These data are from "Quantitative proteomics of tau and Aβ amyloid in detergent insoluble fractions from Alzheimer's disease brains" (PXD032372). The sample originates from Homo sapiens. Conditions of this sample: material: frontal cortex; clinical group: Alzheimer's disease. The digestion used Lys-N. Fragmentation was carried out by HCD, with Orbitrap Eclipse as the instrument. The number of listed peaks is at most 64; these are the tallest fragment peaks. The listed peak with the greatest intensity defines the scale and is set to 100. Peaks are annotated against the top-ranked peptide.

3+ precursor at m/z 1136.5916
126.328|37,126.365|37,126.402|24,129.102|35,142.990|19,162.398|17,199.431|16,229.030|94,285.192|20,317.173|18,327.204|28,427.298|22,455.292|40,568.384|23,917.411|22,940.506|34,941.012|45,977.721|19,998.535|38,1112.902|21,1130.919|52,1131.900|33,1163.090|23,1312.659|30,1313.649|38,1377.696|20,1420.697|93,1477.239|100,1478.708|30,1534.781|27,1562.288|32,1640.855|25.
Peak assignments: 285.192 [b(3)] | 327.204 [int. GVGI] | 568.384 [b(6)] | 940.506 [y(17)^2+] | 941.012 [y(17)^2+ M+1] | 1130.919 [precursor-NH3^3+] | 1312.659 [y(24)^2+] | 1420.697 [y(26)^2+] | 1477.239 [y(27)^2+] | 1562.288 [y(29)^2+]
Peptide matches:
#1 KGVGIISEGNETVEDIAARLNIPMSQVNPREA	0.60